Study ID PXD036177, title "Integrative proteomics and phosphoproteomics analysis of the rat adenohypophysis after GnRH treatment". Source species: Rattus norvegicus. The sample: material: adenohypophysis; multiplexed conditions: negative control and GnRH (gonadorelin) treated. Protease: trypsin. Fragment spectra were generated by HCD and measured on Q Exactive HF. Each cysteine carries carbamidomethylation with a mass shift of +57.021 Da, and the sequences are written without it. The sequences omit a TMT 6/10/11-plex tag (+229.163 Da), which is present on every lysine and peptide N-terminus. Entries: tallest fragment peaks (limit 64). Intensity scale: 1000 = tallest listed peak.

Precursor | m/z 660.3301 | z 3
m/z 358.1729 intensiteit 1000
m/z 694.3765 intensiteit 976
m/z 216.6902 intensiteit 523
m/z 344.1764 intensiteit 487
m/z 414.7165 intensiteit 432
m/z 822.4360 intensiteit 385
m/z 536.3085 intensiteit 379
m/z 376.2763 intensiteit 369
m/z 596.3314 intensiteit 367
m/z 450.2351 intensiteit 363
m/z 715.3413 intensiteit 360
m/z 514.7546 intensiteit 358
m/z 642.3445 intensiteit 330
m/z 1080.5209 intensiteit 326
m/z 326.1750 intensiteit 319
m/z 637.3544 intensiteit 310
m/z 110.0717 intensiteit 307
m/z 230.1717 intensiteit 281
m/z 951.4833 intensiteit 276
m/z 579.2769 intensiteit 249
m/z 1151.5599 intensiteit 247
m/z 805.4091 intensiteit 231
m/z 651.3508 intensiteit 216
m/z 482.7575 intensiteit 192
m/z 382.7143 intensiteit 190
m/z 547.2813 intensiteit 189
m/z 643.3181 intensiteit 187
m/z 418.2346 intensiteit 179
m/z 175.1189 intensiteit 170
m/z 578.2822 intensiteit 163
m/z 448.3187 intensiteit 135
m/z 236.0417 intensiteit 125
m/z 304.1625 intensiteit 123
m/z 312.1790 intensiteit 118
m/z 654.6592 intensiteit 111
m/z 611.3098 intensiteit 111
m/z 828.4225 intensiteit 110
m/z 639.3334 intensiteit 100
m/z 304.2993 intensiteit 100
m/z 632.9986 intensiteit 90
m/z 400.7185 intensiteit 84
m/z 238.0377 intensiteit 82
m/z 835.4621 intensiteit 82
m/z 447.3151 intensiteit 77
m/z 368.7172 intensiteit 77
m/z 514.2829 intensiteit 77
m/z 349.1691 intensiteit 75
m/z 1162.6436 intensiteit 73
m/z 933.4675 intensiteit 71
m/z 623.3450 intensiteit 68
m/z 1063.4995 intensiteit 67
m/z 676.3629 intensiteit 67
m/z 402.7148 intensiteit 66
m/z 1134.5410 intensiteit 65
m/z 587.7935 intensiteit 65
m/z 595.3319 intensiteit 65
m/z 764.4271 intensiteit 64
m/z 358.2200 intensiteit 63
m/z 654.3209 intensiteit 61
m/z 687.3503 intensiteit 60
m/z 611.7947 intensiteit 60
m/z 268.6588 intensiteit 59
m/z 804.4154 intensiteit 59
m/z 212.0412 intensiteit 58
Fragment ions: b(5)^2 358.17, y(4) 694.38, b(6)^2 414.72, y(5) 822.44, y(2) 536.31, y(1) 376.28, b(7)^2 450.24, b(5) 715.34, b(8)^2 514.75, y(7) 1080.52, y(3) 637.35, immonium H 110.07, tag ion 230.17, y(6) 951.48, b(9)^2 579.28, y(8) 1151.56, y(5)-17 805.41, b(4) 578.28, parent-17^3 654.66, b(6) 828.42, b(7)-64 835.46, b(4)-64 514.28, b(5)-18^2 349.17, y(6)-18 933.47, y(7)-17 1063.50, y(4)-18 676.36, y(5)-18^2 402.71, y(8)-17 1134.54, b(6)-64 764.43, parent-18^3 654.32, a(5) 687.35, y(2)^2 268.66
Sequences that fit:
#1 M(ox)GGSHLAEEQGTCK, probability 0.99
Mods: oxidation on M1
Monoisotopic mass: 1977.9654 Da
Precursor error: +1.6 ppm
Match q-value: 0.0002
Organism: Rattus norvegicus
Measured neutral mass: 1977.968 Da
Order not fixed by the main ion series: M1-S4